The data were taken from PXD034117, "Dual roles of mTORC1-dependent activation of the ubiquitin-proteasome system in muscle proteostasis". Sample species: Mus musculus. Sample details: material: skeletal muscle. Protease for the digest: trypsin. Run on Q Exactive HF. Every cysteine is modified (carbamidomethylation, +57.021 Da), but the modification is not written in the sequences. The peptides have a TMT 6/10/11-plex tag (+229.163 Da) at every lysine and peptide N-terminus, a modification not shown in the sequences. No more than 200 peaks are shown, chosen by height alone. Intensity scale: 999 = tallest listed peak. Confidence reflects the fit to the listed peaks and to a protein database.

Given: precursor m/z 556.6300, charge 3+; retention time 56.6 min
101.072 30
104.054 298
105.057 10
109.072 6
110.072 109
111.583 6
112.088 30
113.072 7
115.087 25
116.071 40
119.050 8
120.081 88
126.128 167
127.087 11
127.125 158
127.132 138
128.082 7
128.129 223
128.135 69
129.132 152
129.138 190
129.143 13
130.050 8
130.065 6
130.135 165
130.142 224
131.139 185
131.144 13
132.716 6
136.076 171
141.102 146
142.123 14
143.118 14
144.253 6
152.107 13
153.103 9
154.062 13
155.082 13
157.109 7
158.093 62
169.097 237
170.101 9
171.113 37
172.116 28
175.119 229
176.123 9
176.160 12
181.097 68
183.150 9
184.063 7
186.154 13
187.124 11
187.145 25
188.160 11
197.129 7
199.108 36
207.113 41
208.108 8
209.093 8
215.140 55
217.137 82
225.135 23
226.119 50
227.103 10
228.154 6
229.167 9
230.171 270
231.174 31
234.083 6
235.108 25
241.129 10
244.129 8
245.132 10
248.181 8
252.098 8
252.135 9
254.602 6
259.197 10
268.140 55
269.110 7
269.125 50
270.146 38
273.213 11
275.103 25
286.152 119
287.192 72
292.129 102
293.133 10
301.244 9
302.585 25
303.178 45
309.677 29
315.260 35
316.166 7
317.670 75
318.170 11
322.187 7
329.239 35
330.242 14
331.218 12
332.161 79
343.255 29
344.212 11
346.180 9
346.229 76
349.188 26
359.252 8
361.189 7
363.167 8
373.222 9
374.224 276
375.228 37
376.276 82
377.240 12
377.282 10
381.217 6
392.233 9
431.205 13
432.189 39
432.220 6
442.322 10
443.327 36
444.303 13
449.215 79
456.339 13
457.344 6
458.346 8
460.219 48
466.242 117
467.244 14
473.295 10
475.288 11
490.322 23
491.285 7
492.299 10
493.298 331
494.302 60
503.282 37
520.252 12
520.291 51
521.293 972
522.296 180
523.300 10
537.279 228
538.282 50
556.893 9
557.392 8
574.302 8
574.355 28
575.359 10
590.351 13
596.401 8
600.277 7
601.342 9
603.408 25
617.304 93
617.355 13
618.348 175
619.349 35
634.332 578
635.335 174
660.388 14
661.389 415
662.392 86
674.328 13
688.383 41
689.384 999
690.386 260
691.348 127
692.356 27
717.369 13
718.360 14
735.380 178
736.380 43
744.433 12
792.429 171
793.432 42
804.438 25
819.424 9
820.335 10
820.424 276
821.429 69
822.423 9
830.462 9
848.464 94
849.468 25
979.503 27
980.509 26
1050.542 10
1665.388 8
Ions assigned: 101.072 (imm Q), 104.054 (imm M), 105.057 (imm M 13C), 112.088 (imm R-NH3), 120.081 (imm F), 126.128 (reporter), 127.125 (reporter), 127.132 (reporter), 128.129 (reporter), 128.135 (reporter), 129.132 (reporter), 129.138 (reporter), 129.143 (reporter), 130.135 (reporter), 130.142 (reporter), 131.139 (reporter), 131.144 (reporter), 136.076 (imm Y), 141.102 (internal-PA-CO), 157.109 (y1-H2O), 158.093 (y1-NH3), 169.097 (internal-PA), 170.101 (internal-PA 13C), 171.113 (internal-TP-CO), 175.119 (y1), 176.123 (y1 13C), 181.097 (internal-TP-H2O), 187.145 (internal-IT-CO), 197.129 (internal-IT-H2O), 199.108 (internal-TP), 207.113 (internal-SF-CO), 215.140 (internal-IT), 217.137 (internal-MI-CO), 230.171 (intact tag), 231.174 (intact tag 13C), 235.108 (internal-SF), 245.132 (internal-MI), 252.135 (internal-TPA-H2O), 259.197 (a1), 270.146 (internal-TPA), 286.152 (y2-NH3), 287.192 (b1), 292.129 (internal-YQ), 293.133 (internal-YQ 13C), 303.178 (y2), 316.166 (internal-FPA), 317.670 (y5²⁺), 318.170 (y5²⁺ 13C), 332.161 (internal-SFP), 346.180 (internal-MIT), 346.229 (a2), 363.167 (internal-AYQ), 374.224 (b2), 375.228 (b2 13C), 449.215 (y3-NH3), 460.219 (internal-PAYQ), 466.242 (y3), 467.244 (y3 13C), 493.298 (a3), 494.302 (a3 13C), 503.282 (b3-H2O), 520.252 (y4-NH3), 521.293 (b3), 522.296 (b3 13C), 523.300 (b3 13C2), 537.279 (y4), 538.282 (y4 13C), 574.302 (y10²⁺), 590.351 (a4), 617.304 (y5-NH3), 618.348 (b4), 619.349 (b4 13C), 634.332 (y5), 635.335 (y5 13C), 661.389 (a5), 662.392 (a5 13C), 689.384 (b5), 690.386 (b5 13C), 691.348 (y12²⁺), 717.369 (y6-H2O), 718.360 (y6-NH3), 735.380 (y6), 736.380 (y6 13C), 792.429 (a6), 793.432 (a6 13C), 820.424 (b6), 821.429 (b6 13C), 830.462 (y7-H2O), 848.464 (y7), 849.468 (y7 13C), 979.503 (y8), 980.509 (y8 13C), 1050.542 (y9)
First choice: GSFPAMITPAYQR
Match confidence: 90%
PTMs: only the fixed ones
Elemental formula: C73[13C]4H119N18[15N]O20S
Monoisotopic mass: 1666.8704 Da
Cleavages seen: 12 of 12
From protein: Nebulin-related-anchoring protein (Nrap, Q80XB4)
Residues: 166-178
Species: Mus musculus
Order taken from the database: none